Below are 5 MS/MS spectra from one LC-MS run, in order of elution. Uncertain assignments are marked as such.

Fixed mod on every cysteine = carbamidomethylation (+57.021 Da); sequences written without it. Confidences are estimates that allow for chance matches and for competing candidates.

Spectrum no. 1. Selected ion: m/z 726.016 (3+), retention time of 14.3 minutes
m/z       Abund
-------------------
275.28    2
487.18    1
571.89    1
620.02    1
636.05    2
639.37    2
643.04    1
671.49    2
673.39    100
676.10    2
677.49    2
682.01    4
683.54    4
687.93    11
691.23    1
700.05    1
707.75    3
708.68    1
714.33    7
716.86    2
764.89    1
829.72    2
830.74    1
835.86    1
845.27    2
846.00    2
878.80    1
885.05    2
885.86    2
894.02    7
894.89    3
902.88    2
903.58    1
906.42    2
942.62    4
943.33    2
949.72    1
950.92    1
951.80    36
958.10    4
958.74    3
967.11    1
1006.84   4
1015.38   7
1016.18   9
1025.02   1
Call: KFNSSHVRETIDEDEDVR, probability 35%
Matched peaks: {"y15++": 894.02, "b12++": 707.75, "b16++": 951.80, "a6": 673.39}

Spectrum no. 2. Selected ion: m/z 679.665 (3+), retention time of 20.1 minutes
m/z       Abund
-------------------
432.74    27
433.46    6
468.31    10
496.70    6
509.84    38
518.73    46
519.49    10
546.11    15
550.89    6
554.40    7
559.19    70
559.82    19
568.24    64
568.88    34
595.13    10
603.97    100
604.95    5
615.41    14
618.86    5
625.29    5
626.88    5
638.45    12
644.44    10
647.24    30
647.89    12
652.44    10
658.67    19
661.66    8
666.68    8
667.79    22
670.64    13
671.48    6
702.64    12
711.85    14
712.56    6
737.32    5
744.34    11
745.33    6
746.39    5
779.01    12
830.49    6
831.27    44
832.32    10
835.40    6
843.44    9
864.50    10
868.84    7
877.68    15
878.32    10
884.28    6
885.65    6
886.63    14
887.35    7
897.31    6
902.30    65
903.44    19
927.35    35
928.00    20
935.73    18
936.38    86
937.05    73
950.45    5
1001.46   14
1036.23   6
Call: unassigned

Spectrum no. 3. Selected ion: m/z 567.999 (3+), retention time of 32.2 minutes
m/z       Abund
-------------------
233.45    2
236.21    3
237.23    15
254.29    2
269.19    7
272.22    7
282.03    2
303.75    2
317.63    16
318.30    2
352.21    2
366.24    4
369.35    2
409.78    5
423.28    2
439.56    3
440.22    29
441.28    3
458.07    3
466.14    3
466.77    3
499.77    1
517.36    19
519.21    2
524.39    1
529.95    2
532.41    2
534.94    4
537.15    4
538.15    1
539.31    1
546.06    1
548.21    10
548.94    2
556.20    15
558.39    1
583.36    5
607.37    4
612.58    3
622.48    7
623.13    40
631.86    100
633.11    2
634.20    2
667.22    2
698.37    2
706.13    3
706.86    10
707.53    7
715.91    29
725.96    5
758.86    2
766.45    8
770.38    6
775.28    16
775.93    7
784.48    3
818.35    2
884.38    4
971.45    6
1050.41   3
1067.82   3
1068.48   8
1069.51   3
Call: not identified

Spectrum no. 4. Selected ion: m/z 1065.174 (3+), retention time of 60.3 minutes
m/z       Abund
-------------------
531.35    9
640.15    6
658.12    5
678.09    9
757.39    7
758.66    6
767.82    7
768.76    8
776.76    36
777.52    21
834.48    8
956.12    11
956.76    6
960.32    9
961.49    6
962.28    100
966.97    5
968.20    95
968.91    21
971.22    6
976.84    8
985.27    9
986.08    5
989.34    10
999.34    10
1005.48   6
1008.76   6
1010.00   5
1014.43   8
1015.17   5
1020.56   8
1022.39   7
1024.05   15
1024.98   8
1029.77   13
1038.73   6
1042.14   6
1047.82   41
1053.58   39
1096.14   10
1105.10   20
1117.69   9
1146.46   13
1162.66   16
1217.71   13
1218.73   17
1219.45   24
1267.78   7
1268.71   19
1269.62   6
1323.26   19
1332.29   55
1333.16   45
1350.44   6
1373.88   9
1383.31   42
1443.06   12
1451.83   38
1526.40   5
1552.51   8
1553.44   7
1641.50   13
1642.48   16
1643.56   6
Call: unassigned

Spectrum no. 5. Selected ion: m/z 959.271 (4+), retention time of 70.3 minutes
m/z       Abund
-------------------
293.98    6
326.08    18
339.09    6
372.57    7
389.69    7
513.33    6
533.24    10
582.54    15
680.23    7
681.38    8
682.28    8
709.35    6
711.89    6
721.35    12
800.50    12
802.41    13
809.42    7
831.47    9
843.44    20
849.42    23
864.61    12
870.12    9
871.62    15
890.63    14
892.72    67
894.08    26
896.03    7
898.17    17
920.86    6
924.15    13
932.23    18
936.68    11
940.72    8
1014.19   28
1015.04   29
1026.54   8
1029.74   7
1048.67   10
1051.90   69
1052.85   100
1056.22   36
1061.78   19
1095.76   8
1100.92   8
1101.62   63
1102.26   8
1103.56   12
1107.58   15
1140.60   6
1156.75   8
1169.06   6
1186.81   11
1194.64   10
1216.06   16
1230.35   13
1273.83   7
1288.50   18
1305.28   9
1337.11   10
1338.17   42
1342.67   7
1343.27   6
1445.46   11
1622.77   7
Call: KKNQQLKEPEAAGPVGTEPTVETLEPLGVLFPSTTK, probability 85%
Bonds covered: 8 of 35 | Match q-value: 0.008 | Organism: Homo sapiens
Matched peaks: {"y5": 533.24, "y6": 680.23, "y12": 1288.50, "y19++": 1029.74, "b13++": 711.89, "b20++": 1052.85, "b21++": 1102.26, "b24++": 1273.83, "b25++": 1338.17, "b31+++": 1101.62, "y8 or b25+++": 892.72}

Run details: Source species: Homo sapiens. The proteins were cleaved with trypsin. Source instrument: LTQ Orbitrap Velos. Expect fragment mass errors of up to 0.5 m/z.